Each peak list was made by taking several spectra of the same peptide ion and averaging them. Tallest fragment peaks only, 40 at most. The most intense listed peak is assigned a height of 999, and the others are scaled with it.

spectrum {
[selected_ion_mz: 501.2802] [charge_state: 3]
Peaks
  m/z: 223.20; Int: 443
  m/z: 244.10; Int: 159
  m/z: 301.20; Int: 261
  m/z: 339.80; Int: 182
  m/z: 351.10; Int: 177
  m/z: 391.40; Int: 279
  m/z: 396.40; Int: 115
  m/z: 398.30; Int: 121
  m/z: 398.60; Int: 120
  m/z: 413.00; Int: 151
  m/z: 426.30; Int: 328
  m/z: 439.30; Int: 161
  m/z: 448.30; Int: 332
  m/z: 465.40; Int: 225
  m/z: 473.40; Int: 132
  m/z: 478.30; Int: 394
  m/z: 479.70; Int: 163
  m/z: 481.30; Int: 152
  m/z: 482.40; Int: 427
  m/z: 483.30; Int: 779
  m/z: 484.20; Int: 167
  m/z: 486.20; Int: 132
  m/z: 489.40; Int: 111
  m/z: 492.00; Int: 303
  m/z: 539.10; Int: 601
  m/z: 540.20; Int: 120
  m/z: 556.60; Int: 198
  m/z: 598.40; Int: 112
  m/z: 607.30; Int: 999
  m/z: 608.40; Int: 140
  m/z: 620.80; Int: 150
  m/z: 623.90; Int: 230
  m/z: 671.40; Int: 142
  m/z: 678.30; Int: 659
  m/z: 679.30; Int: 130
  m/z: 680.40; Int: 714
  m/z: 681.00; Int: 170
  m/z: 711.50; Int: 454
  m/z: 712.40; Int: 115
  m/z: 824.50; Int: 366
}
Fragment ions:
y2 244.10
y6^2+ 339.80
y3 391.40
y7^2+ 396.40
a5 398.30
b9^2+ 413.00
b5 426.30
b10-H2O^2+ 439.30
b10^2+ 448.30
y9-H2O^2+ 473.40
y4 478.30
y9^2+ 482.40
y10^2+ 539.10
b12^2+ 556.60
y5 607.30
y5 isotope 608.40
b13-H2O^2+ 620.80
y12^2+ 623.90
y6 678.30
y6 isotope 679.30
y13^2+ 680.40
b8 711.50
b8 isotope 712.40
b9 824.50
Candidate peptides:
1. AALGLLGDLAESFPK (secure, 99%)
Elemental formula: C69H112N16O21
Monoisotopic mass: 1500.8188 Da
Organism: Schizosaccharomyces pombe
Residues whose order the peaks leave open: G4-L5, G7-D8, P14-K15

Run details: Derived from Schizosaccharomyces pombe. Fragmentation by CID. MS2 resolution: low (0.5 m/z tolerance).